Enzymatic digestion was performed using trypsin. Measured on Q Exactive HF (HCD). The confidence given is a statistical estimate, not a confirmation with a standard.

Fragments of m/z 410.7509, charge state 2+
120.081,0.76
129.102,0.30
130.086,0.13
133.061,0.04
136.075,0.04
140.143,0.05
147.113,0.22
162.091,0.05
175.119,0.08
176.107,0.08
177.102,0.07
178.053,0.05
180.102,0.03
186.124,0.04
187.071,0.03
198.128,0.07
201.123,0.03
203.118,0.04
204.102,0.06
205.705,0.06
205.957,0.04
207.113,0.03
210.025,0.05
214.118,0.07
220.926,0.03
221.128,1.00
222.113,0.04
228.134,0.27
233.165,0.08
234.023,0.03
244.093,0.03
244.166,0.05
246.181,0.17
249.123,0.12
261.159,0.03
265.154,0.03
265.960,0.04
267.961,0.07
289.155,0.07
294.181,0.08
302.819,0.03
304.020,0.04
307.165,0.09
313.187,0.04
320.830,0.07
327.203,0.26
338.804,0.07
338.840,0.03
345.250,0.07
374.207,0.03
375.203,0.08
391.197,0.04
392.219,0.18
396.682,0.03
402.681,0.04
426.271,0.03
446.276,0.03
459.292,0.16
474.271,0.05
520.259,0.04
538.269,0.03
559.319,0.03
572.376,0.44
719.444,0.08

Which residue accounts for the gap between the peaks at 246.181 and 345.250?
The gap equals 99.069 and corresponds to valine (V), which has a residue mass of 99.068.

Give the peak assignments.
Imm-F: 120.081
y1-18: 129.102
y1-17: 130.086
y1: 147.113
internal NV-28: 186.124
internal NV: 214.118
a2: 221.128
internal IN: 228.134
internal FI-28: 233.165
y2: 246.181
b2: 249.123
internal FI: 261.159
internal NVV: 313.187
internal INV: 327.203
y3: 345.250
internal FIN: 375.203
internal INVV: 426.271
y4: 459.292
internal FINV: 474.271
y5: 572.376
y6: 719.444

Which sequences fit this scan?
1. TFINVVK, probability 0.99

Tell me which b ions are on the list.
b2.